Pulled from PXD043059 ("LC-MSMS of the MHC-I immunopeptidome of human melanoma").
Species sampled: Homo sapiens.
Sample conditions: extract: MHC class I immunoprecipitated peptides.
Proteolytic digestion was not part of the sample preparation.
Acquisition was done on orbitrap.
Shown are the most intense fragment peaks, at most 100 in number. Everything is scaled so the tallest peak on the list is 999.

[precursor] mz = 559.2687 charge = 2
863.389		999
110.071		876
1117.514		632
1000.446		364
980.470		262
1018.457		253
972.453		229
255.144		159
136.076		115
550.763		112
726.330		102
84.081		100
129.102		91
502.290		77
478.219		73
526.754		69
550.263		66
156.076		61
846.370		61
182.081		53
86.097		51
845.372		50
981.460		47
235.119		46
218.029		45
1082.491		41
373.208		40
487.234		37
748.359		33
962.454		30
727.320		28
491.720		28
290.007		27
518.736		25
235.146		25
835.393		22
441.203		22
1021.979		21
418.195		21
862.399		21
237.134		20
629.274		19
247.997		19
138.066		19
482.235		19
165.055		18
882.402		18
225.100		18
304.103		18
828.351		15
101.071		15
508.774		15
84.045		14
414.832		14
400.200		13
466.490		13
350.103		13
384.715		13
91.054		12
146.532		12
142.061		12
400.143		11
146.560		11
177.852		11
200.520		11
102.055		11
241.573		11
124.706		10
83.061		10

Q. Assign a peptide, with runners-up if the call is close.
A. HPRGWNDHV
Confidence in the match: 0.99

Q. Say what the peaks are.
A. 110.071 [imm(H)] | 235.119 [b2] | 237.134 [y2-18] | 255.144 [y2] | 373.208 [b3-18] | 491.720 [b8-18^2] | 550.263 [p-18^2] | 726.330 [internal PRGWND] | 727.320 [y6] | 748.359 [b6] | 835.393 [a7] | 845.372 [b7-18] | 846.370 [b7-17] | 863.389 [b7] | 962.454 [y8-18] | 972.453 [a8] | 980.470 [y8] | 1000.446 [b8]

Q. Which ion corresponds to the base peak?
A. The peak at m/z 863.389 belongs to b7, i.e. the first 7 residues (HPRGWND), charge 1+.

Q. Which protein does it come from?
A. Kelch domain-containing protein 2 (KLHDC2, Q9Y2U9), residues 187 to 195.

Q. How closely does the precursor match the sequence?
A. m/z (calc) = 559.2679; error = +1.4 ppm.

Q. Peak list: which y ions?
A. y2, y6 and y8.